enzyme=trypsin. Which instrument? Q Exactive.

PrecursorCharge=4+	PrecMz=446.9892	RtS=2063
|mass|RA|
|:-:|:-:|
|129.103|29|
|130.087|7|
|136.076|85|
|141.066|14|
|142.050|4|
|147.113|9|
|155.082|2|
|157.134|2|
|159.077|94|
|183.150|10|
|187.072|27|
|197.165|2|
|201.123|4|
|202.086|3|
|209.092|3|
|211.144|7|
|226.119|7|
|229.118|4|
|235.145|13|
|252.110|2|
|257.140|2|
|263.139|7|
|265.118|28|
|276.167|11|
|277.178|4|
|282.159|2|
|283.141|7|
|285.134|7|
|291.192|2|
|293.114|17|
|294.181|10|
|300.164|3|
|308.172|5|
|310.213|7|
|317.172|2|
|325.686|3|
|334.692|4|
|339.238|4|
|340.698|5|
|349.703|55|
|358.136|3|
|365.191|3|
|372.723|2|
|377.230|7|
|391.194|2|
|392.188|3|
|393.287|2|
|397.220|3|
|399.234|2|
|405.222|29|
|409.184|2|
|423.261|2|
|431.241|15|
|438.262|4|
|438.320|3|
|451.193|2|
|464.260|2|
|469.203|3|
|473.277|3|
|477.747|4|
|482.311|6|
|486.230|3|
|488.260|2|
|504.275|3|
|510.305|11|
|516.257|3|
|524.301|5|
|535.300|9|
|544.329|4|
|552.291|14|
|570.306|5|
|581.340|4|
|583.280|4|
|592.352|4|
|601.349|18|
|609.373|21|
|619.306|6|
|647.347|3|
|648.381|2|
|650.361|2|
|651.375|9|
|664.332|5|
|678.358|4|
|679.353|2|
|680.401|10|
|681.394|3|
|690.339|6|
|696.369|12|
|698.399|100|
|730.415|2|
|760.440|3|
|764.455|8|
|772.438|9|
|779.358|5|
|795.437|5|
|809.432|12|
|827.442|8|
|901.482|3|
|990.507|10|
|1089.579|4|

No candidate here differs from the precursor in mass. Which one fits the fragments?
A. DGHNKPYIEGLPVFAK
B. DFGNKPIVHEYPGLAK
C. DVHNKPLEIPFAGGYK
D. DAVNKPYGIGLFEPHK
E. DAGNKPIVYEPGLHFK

E; DAGNKPIVYEPGLHFK.

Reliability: 99%
Marked peaks: {"y6": 698.399, "a2": 159.077, "immonium Y": 136.076, "y6++": 349.703, "y1-H2O": 129.103, "y7-H2O++": 405.222, "internal YE-CO": 265.118, "b2": 187.072, "y5": 601.349, "internal YE": 293.114, "y3": 431.241, "internal PGLHF": 552.291, "internal VY-CO": 235.145, "y7-H2O": 809.432, "b7": 696.369, "y2-H2O": 276.167, "internal PI-CO": 183.150, "y8": 990.507, "y2": 294.181, "y1": 147.113, "y7": 827.442, "internal PI": 211.144, "b6-H2O++": 283.141, "internal VY": 263.139, "y1-NH3": 130.087, "internal PIV": 310.213, "internal HF": 285.134, "internal GLH": 308.172, "b8": 795.437, "y4": 544.329, "b6": 583.280, "b7-H2O": 678.358, "y5+++": 201.123, "y9": 1089.579, "internal KPI": 339.238, "b5": 486.230, "internal GNK": 300.164, "internal VYE": 392.188, "b4": 358.136, "b5-NH3": 469.203, "internal PIVY": 473.277, "internal GNKP": 397.220, "internal PG": 155.082, "b7-H2O M+1": 679.353, "internal HF-CO": 257.140, "y11++": 650.361}